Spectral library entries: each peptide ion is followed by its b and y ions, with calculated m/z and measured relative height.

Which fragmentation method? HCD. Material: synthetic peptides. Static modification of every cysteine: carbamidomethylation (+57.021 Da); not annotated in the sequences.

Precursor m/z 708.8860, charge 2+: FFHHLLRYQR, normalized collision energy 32
```
175.12;0.84 = y_1
303.18;0.09 = y_2
432.20;1.00 = b_3
466.24;0.22 = y_3
493.29;0.27 = y_7++
561.82;0.50 = y_8++
569.26;0.18 = b_4
621.83;0.08 = b_9++
622.34;0.10 = y_4
635.35;0.17 = y_9++
682.35;0.20 = b_5
735.43;0.10 = y_5
848.51;0.12 = y_6
951.53;0.09 = b_7
985.57;0.15 = y_7
1114.59;0.09 = b_8
1242.65;0.31 = b_9
```

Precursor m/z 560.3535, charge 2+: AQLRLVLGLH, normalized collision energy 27
```
156.08;0.90 = y_1
200.10;0.03 = b_2
269.16;0.07 = y_2
326.18;0.12 = y_3
426.28;0.02 = b_8++
439.27;0.08 = y_4
460.81;0.01 = y_8++
469.29;0.01 = b_4
524.83;0.01 = y_9++
538.33;0.02 = y_5
582.37;0.01 = b_5
681.44;0.08 = b_6
794.52;0.14 = b_7
851.55;0.20 = b_8
920.60;0.03 = y_8
964.63;1.00 = b_9
```

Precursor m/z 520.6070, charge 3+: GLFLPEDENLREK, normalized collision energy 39
```
147.11;0.05 = y_1
171.11;0.27 = b_2
276.16;0.03 = y_2
318.18;0.25 = b_3
330.20;0.01 = y_5++
394.72;0.03 = y_6++
432.26;0.12 = y_3
452.23;0.07 = y_7++
516.75;0.11 = y_8++
528.32;0.02 = b_5
545.34;0.12 = y_4
565.28;1.00 = y_9++
621.82;0.04 = y_10++
659.38;0.24 = y_5
772.39;0.01 = b_7
788.43;0.37 = y_6
903.45;0.73 = y_7
1015.47;0.10 = b_9
1032.50;0.63 = y_8
1129.55;0.39 = y_9
```

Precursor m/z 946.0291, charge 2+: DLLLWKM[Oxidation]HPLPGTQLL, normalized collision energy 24
```
229.12;0.09 = b_2
342.20;0.36 = b_3
455.29;0.18 = b_4
628.37;1.00 = y_6
775.43;0.09 = y_13++
823.94;0.18 = b_14++
838.50;0.27 = y_8
880.48;0.36 = b_15++
1053.56;0.18 = b_8
1263.69;0.36 = b_10
```